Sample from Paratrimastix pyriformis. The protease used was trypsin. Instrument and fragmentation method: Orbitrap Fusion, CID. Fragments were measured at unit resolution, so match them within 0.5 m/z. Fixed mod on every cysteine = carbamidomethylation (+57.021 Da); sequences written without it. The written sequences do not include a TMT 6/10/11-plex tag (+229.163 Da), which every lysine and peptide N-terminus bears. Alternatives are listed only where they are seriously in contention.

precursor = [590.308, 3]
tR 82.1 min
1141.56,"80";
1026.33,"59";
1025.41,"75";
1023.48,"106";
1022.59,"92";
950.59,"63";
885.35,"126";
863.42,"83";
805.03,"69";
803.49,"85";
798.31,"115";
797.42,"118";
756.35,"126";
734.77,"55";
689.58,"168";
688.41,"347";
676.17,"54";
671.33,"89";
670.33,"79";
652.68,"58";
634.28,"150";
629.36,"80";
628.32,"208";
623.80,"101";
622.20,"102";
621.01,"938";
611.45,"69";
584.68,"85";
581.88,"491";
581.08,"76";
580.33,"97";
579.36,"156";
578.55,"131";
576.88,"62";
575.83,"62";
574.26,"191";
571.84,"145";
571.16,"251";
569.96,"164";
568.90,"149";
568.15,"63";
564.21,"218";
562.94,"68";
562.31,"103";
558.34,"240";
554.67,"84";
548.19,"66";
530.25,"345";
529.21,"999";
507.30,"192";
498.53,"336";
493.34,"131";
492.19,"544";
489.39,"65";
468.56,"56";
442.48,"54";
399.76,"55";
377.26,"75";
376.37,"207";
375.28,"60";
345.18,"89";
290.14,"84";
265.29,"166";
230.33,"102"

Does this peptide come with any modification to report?
No, nothing to report.

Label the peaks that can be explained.
y(4) 2+ = 265.29, b(6)-H2O 2+ = 498.53, b(6) 2+ = 507.30, y(4) = 529.21, y(4) isotope = 530.25, b(7)-H2O 2+ = 562.31, y(9) 2+ = 568.15, b(7) 2+ = 571.16, b(8) 2+ = 621.01, y(5) = 628.32, y(5) isotope = 629.36, b(3) = 634.28, y(6) = 756.35, b(4) = 797.42, y(7) = 885.35, b(7) = 1141.56

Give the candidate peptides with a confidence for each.
IQYYSEQVPQER 0.99

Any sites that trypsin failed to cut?
Zero.

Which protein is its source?
Multidrug resistance-associated protein 5 (PAPYR_4694, A0ABQ8UJI5), residues 33 to 44.

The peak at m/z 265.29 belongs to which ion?
m/z 265.29 represents y(4) 2+, namely the last 4 residues (PQER), charge 2+.